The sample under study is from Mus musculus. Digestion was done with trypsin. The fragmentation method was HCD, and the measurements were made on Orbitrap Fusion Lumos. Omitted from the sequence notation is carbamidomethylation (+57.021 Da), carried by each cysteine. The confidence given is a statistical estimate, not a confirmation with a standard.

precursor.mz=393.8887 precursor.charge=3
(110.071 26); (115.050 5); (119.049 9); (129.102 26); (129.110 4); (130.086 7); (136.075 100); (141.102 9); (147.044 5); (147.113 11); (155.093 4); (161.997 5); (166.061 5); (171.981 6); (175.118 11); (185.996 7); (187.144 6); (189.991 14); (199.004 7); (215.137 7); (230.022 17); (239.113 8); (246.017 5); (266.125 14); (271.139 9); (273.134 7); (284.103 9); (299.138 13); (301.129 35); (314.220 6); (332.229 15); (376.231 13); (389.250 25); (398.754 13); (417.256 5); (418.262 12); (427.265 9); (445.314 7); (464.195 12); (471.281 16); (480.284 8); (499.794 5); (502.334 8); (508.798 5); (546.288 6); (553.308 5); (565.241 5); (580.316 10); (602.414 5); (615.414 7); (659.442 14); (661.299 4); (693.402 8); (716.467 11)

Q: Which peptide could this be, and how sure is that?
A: YYHTLIK[GG]K (99%)

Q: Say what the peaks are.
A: 147.11 y1; 389.25 y2; 502.33 y3; 615.41 y4; 716.47 y5; 427.27 y6 2+; 508.80 y7 2+; 464.20 b3; 565.24 b4; 129.10 y1-H2O; 130.09 y1-NH3; 418.26 y6-H2O 2+; 499.79 y7-H2O 2+; 299.14 a2; 187.14 internal TL-CO; 215.14 internal TL; 239.11 internal HT; 273.13 internal YH-CO; 301.13 internal YH; 110.07 imm(H); 136.08 imm(Y)

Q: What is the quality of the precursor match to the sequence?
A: Theoretical m/z = 393.8889, thus error = -0.4 ppm.